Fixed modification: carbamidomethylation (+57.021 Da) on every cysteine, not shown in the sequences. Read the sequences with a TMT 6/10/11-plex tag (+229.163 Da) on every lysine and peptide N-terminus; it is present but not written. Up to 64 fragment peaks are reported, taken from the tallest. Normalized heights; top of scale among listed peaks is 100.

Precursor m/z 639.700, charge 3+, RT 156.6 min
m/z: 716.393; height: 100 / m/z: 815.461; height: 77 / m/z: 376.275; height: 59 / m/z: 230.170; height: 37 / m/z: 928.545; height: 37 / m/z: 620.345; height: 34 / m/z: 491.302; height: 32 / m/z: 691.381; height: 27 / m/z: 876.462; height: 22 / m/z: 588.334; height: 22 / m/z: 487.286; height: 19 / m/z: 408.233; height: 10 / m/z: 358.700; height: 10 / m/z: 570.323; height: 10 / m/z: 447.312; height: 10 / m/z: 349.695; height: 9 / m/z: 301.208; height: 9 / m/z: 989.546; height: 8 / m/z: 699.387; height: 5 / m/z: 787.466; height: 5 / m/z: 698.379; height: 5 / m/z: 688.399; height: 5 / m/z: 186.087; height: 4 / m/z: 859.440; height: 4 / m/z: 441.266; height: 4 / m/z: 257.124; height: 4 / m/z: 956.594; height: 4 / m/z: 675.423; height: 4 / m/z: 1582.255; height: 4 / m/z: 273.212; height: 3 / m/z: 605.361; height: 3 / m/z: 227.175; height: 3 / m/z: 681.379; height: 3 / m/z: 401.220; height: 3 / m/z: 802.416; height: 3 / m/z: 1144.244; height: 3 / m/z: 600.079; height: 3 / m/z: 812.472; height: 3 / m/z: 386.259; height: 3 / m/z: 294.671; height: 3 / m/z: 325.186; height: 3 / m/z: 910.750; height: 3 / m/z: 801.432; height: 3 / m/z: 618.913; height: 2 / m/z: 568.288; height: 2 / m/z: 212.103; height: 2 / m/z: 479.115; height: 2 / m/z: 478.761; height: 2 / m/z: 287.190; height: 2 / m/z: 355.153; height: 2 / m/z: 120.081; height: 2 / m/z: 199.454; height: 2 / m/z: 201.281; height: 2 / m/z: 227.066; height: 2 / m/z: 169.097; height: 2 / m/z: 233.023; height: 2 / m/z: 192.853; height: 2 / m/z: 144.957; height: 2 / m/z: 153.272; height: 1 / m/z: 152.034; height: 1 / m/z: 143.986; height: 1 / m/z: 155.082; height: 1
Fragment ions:
- y1, 376.275
- y2, 491.302
- y3, 620.345
- y4, 691.381
- y6, 876.462
- y7, 989.546
- b1, 301.208
- b2, 487.286
- b3, 588.334
- b4, 716.393
- b5, 815.461
- b6, 928.545
- y5-H2O, 801.432
- y5-NH3, 802.416
- y5-H2O++, 401.220
- y6-NH3, 859.440
- b3-H2O, 570.323
- b4-H2O, 698.379
- a1, 273.212
- a4, 688.399
- a5, 787.466
- int(GQ), 186.087
- int(LL), 227.175
- int(GQA), 257.124
- tag ion, 230.170
Call: AWTQVLLGQAEDK (confidence 99%)
Mods: only the fixed ones | Formula: C81[13C]8H143N19[15N]2O25 | Bonds covered: 11 of 12 | Taxon: Homo sapiens

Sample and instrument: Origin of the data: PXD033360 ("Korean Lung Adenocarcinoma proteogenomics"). The sample was prepared from Homo sapiens. Experimental condition: material: lung tissue; clinical group: never-smoker lung adenocarcinoma without EGFR or ALK alteration; extract: tryptic peptides, high-pH reversed-phase fraction, global proteome; fraction: 12. The enzyme used for digestion was trypsin. Instrument and fragmentation method: Q Exactive, HCD.